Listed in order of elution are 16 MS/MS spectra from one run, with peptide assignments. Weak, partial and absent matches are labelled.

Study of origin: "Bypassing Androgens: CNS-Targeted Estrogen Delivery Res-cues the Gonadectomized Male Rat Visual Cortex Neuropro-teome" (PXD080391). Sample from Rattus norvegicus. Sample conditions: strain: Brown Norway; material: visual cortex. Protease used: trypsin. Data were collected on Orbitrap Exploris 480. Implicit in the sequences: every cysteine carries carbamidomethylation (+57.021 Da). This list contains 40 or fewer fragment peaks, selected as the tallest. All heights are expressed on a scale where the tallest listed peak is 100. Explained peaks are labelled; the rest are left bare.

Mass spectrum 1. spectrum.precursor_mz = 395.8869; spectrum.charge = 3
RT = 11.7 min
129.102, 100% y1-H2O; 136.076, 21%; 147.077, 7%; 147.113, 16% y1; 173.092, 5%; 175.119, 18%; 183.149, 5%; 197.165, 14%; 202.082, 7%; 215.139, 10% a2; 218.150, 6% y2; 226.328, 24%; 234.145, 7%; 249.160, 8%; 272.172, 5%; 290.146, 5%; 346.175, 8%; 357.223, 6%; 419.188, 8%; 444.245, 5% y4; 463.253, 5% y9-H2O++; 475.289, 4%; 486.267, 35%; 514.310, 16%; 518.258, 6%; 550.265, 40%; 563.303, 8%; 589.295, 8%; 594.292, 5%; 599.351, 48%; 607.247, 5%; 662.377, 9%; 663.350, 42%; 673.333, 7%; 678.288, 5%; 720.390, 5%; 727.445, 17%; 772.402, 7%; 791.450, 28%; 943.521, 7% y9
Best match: LEAGDKKPEAK, probability 90%

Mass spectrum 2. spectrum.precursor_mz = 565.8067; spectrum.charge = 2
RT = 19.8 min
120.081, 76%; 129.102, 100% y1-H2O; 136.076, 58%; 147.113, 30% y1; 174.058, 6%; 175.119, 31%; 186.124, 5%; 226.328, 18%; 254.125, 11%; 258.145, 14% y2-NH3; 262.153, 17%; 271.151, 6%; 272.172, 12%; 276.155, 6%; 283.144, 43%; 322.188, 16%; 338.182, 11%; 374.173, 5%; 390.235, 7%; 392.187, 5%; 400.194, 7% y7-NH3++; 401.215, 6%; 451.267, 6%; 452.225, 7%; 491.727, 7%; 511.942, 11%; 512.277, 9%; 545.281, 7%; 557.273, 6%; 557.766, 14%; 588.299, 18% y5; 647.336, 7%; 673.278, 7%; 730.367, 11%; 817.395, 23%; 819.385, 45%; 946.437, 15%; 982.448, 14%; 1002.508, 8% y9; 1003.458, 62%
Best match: KSVIDPSEQK, probability 90%
Looks chimeric with: KGESGQSWPR [z=2] - 175.119: y1; 186.124: b2; 272.172: y2; 545.281: y4; 730.367: y6; 817.395: y7; 946.437: y8; 1003.458: y9

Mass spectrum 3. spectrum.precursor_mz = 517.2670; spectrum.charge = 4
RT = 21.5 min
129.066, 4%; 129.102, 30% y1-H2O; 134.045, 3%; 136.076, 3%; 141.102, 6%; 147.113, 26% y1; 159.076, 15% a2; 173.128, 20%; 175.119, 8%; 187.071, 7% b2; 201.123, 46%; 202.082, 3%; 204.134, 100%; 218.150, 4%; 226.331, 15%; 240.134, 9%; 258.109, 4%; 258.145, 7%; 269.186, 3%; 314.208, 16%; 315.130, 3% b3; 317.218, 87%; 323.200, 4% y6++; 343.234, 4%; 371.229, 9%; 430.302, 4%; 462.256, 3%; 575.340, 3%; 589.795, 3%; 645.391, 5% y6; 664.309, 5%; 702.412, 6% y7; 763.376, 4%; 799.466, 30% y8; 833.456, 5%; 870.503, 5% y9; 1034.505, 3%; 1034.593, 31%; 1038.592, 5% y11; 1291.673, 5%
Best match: DAQAEKQEQPAAPGPATTKK, probability 90%

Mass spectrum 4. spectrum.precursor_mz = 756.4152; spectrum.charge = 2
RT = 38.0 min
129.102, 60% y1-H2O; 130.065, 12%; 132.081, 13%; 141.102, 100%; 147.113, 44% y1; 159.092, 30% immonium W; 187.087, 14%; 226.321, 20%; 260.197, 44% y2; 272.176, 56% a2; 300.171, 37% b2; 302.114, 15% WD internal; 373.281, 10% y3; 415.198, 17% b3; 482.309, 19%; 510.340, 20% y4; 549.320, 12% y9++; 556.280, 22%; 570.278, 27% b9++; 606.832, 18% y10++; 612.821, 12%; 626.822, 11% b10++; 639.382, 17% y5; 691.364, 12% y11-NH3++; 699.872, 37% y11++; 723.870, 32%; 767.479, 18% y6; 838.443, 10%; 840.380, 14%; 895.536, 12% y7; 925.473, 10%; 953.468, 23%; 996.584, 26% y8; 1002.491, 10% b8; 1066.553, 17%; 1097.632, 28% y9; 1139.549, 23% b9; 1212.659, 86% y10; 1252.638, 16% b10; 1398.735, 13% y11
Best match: IWDTTQKEHILK, probability 99%

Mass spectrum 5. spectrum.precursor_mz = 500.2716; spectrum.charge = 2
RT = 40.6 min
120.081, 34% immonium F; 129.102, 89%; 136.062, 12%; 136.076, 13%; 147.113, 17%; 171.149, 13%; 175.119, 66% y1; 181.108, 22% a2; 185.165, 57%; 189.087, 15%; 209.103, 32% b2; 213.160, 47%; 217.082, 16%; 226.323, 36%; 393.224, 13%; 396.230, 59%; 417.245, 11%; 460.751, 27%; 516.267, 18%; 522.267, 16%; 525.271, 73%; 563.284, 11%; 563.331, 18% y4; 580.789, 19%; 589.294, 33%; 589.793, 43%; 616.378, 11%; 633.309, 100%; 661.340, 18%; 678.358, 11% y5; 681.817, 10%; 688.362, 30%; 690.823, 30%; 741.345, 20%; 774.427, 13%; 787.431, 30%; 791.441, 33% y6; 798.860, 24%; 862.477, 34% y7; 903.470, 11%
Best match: HALDFIQR, probability 99%
Looks chimeric with: LVVVGDGGVGK [z=2] - 147.113: y1; 213.160: b2; 417.245: y5; 589.294: y7; 688.362: y8; 787.431: y9

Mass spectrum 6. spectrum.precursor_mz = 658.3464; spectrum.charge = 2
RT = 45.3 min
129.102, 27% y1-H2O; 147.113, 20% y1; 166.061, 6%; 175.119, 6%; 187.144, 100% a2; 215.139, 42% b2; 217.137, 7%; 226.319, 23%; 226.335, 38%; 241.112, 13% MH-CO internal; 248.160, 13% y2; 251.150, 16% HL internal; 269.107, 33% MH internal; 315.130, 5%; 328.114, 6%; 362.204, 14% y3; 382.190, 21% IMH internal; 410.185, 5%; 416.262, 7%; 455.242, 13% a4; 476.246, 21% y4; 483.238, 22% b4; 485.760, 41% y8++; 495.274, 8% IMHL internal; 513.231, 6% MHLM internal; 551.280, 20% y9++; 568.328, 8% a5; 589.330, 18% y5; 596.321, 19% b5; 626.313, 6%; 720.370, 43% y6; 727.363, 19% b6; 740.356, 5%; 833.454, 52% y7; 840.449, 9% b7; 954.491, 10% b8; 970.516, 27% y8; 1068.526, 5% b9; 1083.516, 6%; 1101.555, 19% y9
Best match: TIMHLMINNTK, probability 99%

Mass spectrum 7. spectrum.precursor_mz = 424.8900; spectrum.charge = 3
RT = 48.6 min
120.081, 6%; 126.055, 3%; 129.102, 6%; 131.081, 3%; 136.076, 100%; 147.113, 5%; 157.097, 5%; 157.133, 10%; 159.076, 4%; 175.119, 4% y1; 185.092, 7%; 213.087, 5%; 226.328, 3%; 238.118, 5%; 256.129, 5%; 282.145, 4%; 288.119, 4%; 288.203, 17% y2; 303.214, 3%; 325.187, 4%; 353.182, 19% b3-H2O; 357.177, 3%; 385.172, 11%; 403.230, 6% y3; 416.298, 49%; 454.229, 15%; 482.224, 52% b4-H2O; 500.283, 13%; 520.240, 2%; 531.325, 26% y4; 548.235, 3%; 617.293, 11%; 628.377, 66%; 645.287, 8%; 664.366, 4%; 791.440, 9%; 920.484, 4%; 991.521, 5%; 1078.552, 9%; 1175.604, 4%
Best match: EIQENQKDLR, probability 90%

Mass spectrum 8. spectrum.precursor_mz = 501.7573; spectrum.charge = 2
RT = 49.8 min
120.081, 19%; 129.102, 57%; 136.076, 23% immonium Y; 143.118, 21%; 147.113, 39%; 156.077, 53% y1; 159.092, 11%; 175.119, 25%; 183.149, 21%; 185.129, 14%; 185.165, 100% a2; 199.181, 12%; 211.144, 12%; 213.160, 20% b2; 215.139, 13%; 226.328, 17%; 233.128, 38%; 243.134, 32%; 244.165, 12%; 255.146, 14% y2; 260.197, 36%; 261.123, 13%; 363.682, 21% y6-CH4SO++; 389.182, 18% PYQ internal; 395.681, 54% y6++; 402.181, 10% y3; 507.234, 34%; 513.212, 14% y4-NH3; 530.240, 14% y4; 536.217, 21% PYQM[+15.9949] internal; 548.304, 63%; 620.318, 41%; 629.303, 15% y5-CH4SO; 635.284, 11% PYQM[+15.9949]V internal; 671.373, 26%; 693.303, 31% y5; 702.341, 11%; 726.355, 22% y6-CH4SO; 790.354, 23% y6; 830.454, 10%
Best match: LVPYQM[+15.9949]VH, probability 99%

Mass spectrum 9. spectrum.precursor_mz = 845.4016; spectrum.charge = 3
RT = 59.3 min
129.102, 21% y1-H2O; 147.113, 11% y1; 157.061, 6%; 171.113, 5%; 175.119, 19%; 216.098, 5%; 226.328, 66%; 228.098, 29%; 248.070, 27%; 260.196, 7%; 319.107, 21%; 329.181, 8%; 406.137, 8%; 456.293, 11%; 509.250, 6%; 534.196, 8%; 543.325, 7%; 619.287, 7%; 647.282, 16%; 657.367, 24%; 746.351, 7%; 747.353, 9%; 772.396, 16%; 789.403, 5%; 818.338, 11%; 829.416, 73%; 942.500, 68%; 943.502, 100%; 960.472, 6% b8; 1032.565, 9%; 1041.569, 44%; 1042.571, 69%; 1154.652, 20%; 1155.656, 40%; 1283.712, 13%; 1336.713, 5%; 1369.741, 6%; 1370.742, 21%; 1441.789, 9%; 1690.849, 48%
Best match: ARQYPWGTVQVENEAHCDFVK, probability 60%
Looks chimeric with: SCASQLVLGDNSPALR [z=2] - 175.119: y1; 248.070: b2; 319.107: b3; 406.137: b4; 456.293: y4; 534.196: b5; 543.325: y5; 647.282: b6; 657.367: y6; 746.351: b7; 772.396: y7; 829.416: y8; 942.500: y9; 1041.569: y10; 1154.652: y11; 1369.741: y13

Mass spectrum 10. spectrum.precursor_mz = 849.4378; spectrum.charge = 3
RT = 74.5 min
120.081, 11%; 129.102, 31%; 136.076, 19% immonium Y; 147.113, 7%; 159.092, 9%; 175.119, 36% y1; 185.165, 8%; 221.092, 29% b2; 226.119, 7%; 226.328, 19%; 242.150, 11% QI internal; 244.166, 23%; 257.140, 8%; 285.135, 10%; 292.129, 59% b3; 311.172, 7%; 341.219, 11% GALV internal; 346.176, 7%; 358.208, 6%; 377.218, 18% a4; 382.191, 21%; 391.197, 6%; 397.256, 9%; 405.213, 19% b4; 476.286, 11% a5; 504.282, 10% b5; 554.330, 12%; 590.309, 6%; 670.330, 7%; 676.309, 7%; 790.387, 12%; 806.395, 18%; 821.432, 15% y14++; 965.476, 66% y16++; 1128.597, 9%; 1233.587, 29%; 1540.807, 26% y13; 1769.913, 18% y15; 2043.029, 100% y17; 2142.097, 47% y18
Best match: YGALVICQTPEQITNLEEVGRR, probability 90%

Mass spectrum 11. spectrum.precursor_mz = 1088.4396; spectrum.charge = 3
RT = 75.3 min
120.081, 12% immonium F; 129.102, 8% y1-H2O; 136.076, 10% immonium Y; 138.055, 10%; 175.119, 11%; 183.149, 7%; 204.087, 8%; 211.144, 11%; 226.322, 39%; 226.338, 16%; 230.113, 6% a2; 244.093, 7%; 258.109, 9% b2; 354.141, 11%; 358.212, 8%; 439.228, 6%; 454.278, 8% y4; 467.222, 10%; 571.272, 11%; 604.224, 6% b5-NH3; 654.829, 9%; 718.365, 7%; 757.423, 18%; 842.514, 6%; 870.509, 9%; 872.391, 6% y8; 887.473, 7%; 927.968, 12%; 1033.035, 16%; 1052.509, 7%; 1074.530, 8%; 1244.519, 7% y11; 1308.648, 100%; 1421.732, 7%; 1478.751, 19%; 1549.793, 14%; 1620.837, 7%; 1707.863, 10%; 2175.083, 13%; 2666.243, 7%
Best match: QEFDTMEDQAGDYTM[+15.9949]LQDQEGDMDHGLK, probability 35% or QEFDTM[+15.9949]EDQAGDYTMLQDQEGDMDHGLK, probability 25%

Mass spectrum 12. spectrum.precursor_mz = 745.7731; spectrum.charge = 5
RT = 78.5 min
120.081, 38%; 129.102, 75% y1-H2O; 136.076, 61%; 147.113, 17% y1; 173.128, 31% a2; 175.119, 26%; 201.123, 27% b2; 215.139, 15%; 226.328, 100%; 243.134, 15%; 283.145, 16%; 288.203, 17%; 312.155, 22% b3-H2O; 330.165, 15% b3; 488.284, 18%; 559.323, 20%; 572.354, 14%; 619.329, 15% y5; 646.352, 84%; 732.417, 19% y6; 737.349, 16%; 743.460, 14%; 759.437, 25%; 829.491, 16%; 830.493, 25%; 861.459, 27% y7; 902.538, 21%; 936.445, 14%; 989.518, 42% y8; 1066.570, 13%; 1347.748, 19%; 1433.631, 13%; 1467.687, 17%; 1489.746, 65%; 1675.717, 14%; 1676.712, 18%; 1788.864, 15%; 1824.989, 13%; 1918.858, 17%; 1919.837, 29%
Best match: VTELECVSSQANAVHSHKTELSQTVQELEETLK, probability 60%

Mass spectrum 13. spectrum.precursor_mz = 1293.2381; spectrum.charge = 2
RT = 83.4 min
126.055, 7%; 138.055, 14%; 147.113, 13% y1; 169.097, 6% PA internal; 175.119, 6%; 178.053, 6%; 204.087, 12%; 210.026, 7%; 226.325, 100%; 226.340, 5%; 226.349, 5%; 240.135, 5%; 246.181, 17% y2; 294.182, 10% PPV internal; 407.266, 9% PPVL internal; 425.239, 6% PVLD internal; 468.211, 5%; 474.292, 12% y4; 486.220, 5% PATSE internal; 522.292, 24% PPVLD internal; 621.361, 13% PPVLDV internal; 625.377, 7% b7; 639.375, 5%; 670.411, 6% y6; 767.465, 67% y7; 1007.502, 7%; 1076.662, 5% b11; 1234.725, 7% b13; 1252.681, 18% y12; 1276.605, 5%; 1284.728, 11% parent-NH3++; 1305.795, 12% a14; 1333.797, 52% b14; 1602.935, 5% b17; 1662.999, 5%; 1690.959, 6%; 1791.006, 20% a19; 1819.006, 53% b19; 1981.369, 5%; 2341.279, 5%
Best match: GVAGALRPLLQSAVPATSEPPVLDVK, probability 90%

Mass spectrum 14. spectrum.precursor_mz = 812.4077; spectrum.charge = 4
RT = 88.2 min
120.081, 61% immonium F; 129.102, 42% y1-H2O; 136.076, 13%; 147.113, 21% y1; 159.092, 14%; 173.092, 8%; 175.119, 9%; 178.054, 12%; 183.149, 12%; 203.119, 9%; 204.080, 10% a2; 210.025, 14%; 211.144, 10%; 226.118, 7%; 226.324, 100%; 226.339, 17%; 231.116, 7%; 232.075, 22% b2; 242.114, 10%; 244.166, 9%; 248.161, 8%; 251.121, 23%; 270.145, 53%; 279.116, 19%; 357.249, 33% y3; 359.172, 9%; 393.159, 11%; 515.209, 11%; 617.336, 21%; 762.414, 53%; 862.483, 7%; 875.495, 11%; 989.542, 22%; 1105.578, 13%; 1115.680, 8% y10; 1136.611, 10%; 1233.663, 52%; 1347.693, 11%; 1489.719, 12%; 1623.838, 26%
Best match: ACTTEEDQEKLMEITSQHSLNAFLLPIK, probability 60%

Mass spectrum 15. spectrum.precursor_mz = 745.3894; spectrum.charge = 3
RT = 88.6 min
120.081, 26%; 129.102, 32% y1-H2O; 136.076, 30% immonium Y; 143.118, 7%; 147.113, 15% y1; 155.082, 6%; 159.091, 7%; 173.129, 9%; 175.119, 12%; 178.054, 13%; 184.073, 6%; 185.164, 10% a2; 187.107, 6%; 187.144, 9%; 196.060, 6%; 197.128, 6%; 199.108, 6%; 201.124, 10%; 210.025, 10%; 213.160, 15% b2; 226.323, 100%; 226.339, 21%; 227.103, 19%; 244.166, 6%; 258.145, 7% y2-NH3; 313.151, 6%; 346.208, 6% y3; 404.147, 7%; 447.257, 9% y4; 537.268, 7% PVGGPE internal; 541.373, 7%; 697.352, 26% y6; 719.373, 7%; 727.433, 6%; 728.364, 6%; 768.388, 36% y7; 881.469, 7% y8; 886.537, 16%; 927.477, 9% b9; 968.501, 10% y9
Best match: VLICMPVGGPELSLASYTAQK, probability 90%

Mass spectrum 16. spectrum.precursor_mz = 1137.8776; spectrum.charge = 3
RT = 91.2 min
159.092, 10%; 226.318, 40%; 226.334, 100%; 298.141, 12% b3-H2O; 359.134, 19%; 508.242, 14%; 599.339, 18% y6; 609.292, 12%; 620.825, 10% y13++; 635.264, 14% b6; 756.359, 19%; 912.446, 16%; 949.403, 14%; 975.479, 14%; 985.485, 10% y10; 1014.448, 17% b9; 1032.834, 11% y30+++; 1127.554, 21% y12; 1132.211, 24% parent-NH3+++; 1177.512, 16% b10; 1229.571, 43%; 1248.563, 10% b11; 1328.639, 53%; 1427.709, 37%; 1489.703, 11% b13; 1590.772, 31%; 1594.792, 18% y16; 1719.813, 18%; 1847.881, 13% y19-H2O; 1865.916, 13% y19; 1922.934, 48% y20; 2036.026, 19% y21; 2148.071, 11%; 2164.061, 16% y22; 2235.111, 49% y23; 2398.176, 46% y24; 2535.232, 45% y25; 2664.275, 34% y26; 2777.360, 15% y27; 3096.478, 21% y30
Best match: DSLGDFIEHYAQLGPSSPEQLAAGAEEGGGPRR, probability 90%